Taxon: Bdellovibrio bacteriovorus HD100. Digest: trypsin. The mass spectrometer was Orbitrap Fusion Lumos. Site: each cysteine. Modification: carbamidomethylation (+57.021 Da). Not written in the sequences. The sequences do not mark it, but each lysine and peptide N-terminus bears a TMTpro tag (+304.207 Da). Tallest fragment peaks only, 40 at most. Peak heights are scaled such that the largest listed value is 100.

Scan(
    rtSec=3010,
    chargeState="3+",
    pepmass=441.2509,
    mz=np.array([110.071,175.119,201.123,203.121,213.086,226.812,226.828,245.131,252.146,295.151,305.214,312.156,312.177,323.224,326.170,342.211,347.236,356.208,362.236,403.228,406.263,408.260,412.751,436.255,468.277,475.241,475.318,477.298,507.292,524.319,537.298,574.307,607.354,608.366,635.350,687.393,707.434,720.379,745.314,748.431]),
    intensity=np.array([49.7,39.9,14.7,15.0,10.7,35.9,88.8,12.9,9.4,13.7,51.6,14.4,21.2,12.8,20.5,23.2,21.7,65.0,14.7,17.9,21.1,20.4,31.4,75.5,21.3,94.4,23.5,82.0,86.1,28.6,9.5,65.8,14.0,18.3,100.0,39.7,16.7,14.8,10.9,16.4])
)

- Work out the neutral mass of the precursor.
  M = (m/z − 1.00728) × 3 = 1320.731 Da.

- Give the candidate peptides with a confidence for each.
  MAQIVYHR (very high, 99%)

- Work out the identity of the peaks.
  175.119 → y1
312.177 → y2
475.241 → y3
574.307 → y4
687.393 → y5
436.255 → b1
507.292 → b2
635.350 → b3
748.431 → b4
295.151 → y2-NH3
408.260 → a1
607.354 → a3
110.071 → immonium H
305.214 → whole tag

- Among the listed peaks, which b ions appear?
  b1, b2, b3 and b4.

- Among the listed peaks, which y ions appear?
  y1, y2, y3, y4 and y5.

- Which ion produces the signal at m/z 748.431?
  The ion observed at m/z 748.431 is b4. It represents the first 4 residues (MAQI), charge 1+.